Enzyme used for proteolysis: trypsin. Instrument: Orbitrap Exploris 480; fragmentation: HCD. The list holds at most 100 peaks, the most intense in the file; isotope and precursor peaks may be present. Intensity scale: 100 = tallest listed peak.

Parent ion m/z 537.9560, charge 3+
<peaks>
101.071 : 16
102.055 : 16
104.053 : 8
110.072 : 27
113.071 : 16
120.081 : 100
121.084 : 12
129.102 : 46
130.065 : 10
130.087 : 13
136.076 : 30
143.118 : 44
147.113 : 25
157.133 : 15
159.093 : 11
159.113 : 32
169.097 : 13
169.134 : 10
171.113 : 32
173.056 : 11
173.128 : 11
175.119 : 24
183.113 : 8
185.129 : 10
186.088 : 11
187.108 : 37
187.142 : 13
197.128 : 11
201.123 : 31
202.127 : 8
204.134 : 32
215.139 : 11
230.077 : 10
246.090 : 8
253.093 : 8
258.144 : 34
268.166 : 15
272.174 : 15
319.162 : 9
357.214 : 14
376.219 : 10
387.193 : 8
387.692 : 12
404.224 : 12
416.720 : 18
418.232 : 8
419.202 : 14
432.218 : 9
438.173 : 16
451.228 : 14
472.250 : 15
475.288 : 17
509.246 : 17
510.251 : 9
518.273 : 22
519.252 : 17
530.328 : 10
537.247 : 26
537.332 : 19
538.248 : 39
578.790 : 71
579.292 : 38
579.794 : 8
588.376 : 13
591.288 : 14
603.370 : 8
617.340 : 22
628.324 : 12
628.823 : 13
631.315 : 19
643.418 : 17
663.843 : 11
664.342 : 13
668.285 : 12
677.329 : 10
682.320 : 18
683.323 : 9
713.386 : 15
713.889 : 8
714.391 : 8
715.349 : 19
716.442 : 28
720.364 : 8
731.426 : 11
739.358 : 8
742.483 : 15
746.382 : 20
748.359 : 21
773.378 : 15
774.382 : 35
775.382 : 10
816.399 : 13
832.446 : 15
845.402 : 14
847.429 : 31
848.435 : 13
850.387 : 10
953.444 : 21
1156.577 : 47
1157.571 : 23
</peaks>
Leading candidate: VSVAVPSWRPDVDGK - 99%
PTMs: none | Chemical formula: C72H114N20O22 | Monoisotopic mass: 1610.8417 Da | Precursor mass error: +2.8 ppm | Bonds covered: 8 of 14 | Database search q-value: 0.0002 | Measured neutral mass: 1610.846 Da | Stretches of unproven order: V1-S2, P6-D11
Peak annotations: 147.113 (y(1)+); 204.134 (y(2)+); 319.162 (y(3)+); 418.232 (y(4)+); 1156.577 (y(10)+); 578.790 (y(10)++); 628.324 (y(11)++); 663.843 (y(12)++); 713.386 (y(13)++); 187.108 (b(2)+); 357.214 (b(4)+); 129.102 (y(1)-H2O+); 130.087 (y(1)-NH3+); 169.097 (b(2)-H2O+); 268.166 (b(3)-H2O+); 159.113 (a(2)+); 258.144 (internal SVA); 739.358 (internal PSWRPD); 159.093 (immonium W); 579.292 (y(10)++ isotope); 579.794 (y(10)++ 2nd isotope); 628.823 (y(11)++ isotope); 664.342 (y(12)++ isotope); 713.889 (y(13)++ isotope); 714.391 (y(13)++ 2nd isotope); 1157.571 (y(10)+ isotope)